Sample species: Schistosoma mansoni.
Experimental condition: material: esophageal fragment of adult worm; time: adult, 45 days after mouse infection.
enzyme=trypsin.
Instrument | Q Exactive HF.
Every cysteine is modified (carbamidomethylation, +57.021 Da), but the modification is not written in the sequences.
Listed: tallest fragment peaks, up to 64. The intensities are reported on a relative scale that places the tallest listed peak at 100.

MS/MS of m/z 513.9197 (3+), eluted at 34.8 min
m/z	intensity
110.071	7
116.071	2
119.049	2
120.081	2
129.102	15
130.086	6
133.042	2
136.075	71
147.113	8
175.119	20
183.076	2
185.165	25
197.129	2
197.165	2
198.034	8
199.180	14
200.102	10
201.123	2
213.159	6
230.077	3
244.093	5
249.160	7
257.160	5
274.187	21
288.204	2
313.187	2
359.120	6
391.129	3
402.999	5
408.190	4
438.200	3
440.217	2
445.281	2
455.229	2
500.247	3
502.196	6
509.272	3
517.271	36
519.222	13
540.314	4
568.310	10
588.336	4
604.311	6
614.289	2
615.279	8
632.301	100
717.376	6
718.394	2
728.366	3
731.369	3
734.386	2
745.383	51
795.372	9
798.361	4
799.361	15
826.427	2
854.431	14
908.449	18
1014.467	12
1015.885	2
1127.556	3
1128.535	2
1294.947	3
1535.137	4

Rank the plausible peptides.
KM[+15.9949]DQIYIDNEVR
Match probability: 99%

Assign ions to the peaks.
| m/z | ion |
|---|---|
| 175.119 | y1 |
| 274.187 | y2 |
| 517.271 | y4 |
| 745.383 | y6 |
| 519.222 | b4 |
| 632.301 | b5 |
| 795.372 | b6 |
| 908.449 | b7 |
| 257.160 | y2-NH3 |
| 500.247 | y4-NH3 |
| 502.196 | b4-NH3 |
| 568.310 | b5-CH4SO |
| 614.289 | b5-H2O |
| 615.279 | b5-NH3 |
| 731.369 | b6-CH4SO |
| 604.311 | a5 |
| 230.077 | int(DN) |
| 244.093 | int(DQ) |
| 359.120 | int(DNE) |
| 391.129 | int(M[+15.9949]DQ) |
| 136.075 | immonium Y |
Looks chimeric with: VIAQICHESGPSLK (3+, m/z 513.60): y1 147.113, b2 213.159, y6 588.336, y7 717.376, y8 854.431, y9 1014.467, y10 1127.556